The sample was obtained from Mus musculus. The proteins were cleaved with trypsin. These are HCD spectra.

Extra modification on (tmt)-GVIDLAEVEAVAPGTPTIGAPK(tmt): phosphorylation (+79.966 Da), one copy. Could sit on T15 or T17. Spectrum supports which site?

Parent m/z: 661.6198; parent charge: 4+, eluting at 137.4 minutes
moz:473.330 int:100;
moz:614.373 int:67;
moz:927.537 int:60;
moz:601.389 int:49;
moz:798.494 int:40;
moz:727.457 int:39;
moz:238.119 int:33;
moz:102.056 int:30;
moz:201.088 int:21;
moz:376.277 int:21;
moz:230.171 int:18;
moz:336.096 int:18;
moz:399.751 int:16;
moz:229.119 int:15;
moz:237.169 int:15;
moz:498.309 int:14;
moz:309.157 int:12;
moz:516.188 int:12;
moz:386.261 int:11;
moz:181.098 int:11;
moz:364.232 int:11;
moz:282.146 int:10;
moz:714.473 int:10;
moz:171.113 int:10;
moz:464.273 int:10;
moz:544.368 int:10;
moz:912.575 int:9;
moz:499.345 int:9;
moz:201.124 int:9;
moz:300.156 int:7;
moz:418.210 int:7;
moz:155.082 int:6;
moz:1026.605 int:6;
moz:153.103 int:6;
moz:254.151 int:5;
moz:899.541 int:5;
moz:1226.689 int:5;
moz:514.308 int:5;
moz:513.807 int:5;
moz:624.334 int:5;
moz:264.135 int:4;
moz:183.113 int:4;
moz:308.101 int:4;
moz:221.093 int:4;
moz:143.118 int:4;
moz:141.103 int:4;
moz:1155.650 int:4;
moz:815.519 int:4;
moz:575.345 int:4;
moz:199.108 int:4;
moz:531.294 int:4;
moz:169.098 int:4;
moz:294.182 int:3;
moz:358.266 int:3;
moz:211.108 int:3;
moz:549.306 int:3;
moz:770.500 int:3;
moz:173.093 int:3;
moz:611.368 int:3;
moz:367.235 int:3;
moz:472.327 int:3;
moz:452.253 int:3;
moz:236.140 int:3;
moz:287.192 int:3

There is a fit between y6 at 815.519 and y7 at 912.575 and T15, and none between y6 at 815.519 and y7 at 912.575 and T17. With the modification at T15, the peptide reads (tmt)-GVIDLAEVEAVAPGT(ph)PTIGAPK(tmt).

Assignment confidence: secure, 99%
Peak annotations: 473.330 y2, 614.373 b4, 927.537 b7, 601.389 y4, 798.494 b6, 727.457 b5, 102.056 Imm-E, 201.088 int(AE), 376.277 y1, 230.171 tag ion, 336.096 int(PGT(ph)), 399.751 y6-NH3^2+, 229.119 int(ID), 237.169 y2^2+, 498.309 y8-H3PO4^2+, 386.261 b2, 181.098 int(PT-H2O), 714.473 y5, 171.113 int(AV), 544.368 y3, 912.575 y7, 499.345 b3, 201.124 int(ID-CO), 300.156 int(DLA), 155.082 int(PG), 1026.605 b8, 899.541 a7, 1226.689 b10, 624.334 y10^2+, 143.118 int(AV-CO), 141.103 int(AP-CO), 1155.650 b9, 815.519 y6, 575.345 y10-H3PO4^2+, 199.108 int(PT), 169.098 int(AP), 358.266 a2, 770.500 a6, 173.093 int(AE-CO), 287.192 b1